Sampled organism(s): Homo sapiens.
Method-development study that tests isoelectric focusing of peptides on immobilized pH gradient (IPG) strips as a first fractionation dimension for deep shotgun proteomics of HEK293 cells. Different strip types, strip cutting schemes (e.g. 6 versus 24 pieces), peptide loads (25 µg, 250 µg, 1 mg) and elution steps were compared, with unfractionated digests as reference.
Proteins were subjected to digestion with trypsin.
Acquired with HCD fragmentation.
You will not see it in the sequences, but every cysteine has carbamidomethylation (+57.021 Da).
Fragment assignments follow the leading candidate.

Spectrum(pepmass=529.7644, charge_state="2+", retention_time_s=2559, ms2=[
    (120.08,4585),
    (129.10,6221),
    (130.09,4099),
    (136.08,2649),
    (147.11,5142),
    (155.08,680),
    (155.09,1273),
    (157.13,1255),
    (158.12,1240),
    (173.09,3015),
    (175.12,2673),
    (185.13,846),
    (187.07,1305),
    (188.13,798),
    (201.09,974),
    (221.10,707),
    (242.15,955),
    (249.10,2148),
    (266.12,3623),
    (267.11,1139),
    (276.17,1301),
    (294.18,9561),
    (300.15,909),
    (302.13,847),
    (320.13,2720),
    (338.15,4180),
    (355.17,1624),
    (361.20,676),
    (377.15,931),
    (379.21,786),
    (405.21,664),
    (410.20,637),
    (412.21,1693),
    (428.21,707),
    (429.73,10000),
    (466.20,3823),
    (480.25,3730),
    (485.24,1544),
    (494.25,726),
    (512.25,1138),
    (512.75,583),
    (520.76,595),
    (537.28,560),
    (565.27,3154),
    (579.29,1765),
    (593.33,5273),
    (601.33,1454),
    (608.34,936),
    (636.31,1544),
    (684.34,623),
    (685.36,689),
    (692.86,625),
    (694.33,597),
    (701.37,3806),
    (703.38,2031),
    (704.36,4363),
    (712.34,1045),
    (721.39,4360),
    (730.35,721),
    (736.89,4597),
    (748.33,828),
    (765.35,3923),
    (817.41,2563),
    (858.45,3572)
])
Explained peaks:
147.11	y1 +K
294.18	y2 +F
480.25	y4 +GE
593.33	y5 +L
721.39	y6 +Q
361.20	y6^2
858.45	y7 +H
429.73	y7^2
494.25	y8^2 +Q[Deamidated]
201.09	b2 +AQ[Deamidated]
338.15	b3 +H
466.20	b4 +Q
579.29	b5 +L
636.31	b6 +G
765.35	b7 +E
129.10	y1-H2O
130.09	y1-NH3
276.17	y2-H2O
405.21	y3-H2O
703.38	y6-H2O
704.36	y6-NH3
485.24	y8-H2O^2
320.13	b3-H2O
748.33	b7-NH3
173.09	a2
520.76	parent-H2O^2
187.07	GE internal
242.15	QL internal
266.12	HQ internal
267.11	Q[Deamidated]H internal
300.15	LGE internal
379.21	HQL internal
428.21	QLGE internal
120.08	imm F
Candidate sequences: {"AQ[Deamidated]HQLGEFK": "99%"}
Modifications: deamidation on Q2 | Molecular formula: C47H71N13O15 | Theoretical neutral mass: 1057.5193 Da | Mass error: -4.7 ppm | Taxon: Homo sapiens | Precursor neutral mass: 1057.514 Da